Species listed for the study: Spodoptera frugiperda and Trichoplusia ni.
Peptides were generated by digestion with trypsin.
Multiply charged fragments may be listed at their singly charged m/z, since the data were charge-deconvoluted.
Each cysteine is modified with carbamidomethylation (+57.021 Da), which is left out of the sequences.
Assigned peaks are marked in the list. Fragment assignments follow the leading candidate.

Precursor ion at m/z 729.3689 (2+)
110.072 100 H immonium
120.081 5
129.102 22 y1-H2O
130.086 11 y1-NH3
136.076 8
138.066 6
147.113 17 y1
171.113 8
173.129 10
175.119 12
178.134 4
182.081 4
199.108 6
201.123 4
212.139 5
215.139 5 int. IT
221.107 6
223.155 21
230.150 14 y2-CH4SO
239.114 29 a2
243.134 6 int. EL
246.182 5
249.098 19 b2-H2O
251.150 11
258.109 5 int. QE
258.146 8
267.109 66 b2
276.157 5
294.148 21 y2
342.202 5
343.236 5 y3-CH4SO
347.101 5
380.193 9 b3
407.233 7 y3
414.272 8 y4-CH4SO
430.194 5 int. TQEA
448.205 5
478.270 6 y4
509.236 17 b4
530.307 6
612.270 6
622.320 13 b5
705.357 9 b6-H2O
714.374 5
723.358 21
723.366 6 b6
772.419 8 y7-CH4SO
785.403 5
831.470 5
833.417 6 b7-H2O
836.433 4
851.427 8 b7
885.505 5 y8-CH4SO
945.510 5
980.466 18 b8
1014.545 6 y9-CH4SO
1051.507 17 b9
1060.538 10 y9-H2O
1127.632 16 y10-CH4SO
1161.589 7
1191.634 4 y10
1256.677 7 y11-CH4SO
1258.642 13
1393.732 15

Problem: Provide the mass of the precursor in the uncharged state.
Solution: The m/z less the proton mass (1.00728), all multiplied by 2, is 1456.723 Da.

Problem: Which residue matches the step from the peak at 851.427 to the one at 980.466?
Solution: The residue mass of glutamate (E) is 129.043, which matches the gap of 129.039.

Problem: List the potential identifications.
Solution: HELEITQEALM(ox)K (confidence 0.99)

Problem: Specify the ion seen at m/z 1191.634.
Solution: You are looking at y10 at m/z 1191.634, which corresponds to the last 10 residues (LEITQEALMK), charge 1+.

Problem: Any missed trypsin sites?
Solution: Missed cleavages: none.

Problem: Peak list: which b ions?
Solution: b2, b3, b4, b5, b6, b7, b8 and b9.

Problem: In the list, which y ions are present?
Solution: y1, y2, y3, y4 and y10.